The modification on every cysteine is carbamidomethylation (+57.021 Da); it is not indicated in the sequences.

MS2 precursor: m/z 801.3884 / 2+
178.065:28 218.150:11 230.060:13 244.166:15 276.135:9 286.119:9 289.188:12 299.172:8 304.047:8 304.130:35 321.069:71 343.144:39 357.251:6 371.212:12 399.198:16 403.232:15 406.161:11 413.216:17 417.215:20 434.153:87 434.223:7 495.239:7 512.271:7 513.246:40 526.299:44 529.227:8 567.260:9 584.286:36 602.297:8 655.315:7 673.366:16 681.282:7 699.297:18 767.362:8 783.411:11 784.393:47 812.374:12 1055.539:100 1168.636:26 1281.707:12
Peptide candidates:
#1 CCILPSVDNADLPK [0.90]
Modified residues: only the fixed ones
Calculated monoisotopic mass: 1600.7589 Da
Mass error: +2.1 ppm
Share of listed intensity explained: 37%
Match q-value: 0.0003
Matched peaks: 244.17: y2; 321.07: b2; 357.25: y3; 406.16: a3; 434.15: b3; 529.23: b4-H2O; 812.37: b7-H2O; 1055.54: y10; 1281.71: y12

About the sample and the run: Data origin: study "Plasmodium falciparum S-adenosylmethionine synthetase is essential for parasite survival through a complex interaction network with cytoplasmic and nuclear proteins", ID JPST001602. Experimental condition: organism: Plasmodium falciparum; strain: NF54; extract: streptavidin pull-down of biotinylated proteins; method: nanoLC-MS/MS Orbitrap Exploris 480 DDA positive mode. Proteins were subjected to digestion with trypsin. Acquired with HCD fragmentation.